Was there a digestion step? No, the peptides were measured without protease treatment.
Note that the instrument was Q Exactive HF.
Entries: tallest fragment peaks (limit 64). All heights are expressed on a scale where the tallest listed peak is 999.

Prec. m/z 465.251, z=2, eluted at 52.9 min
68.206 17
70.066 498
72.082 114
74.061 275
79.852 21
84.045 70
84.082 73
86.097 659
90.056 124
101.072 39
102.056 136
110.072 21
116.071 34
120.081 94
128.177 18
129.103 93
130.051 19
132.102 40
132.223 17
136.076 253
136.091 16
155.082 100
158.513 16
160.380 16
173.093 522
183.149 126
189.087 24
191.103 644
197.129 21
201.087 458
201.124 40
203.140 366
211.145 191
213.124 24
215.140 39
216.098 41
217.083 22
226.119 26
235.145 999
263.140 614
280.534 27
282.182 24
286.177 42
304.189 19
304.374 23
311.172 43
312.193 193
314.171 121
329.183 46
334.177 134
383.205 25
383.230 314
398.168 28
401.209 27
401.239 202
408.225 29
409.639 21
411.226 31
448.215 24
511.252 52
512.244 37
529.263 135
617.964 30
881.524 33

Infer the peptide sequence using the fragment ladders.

The 2+ precursor ion, m/z 465.251, has neutral mass 928.487 Da.

The y series goes from the C-terminus, and its starting value is water plus a proton (19.018):
y1 90.056: +71.038 = A
y2 191.103: +101.047 = T
y3 304.189: +113.086 = L/I
y4 401.239: +97.050 = P
What is left from the last y ion to MH+: 528.26 = residues not identified by this step

The b ions, taken from the N-terminus, build up from a proton (1.007):
b2 201.087: +200.080 = a gap that could be A + E, or C + P
b3 314.171: +113.084 = L/I
b4 401.209: +87.038 = S
b5 529.263: +128.054 = Q

Result: <gap 200.080>LSQPLTA, incomplete where a mass is shown. L stands for leucine or isoleucine, which have the same mass.

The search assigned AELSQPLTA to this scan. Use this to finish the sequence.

200.080 Da is AE, whose residues add up to 200.080.
Whole peptide: calculated 928.487 Da, measured 928.487.

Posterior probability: 99%
Peaks accounted for: L/I immonium at 86.097; y2 at 191.103; a2 at 173.093; P immonium at 70.066; b2 at 201.087; y4-18 at 383.230; T immonium at 74.061; y4 at 401.239; internal-PLT at 312.193; internal-PL at 211.145; E immonium at 102.056; b5 at 529.263; internal-PL-28 at 183.149; y1 at 90.056; b3 at 314.171; E-18 immonium at 84.045; b5-18 at 511.252; internal-LSQ at 329.183; internal-LSQ-18 at 311.172; a3 at 286.177; internal-SQ at 216.098; internal-LS at 201.124; internal-LT at 215.140; Q immonium at 101.072; b5-17 at 512.244; b4 at 401.209; internal-QP at 226.119; internal-LT-18 at 197.129; y3 at 304.189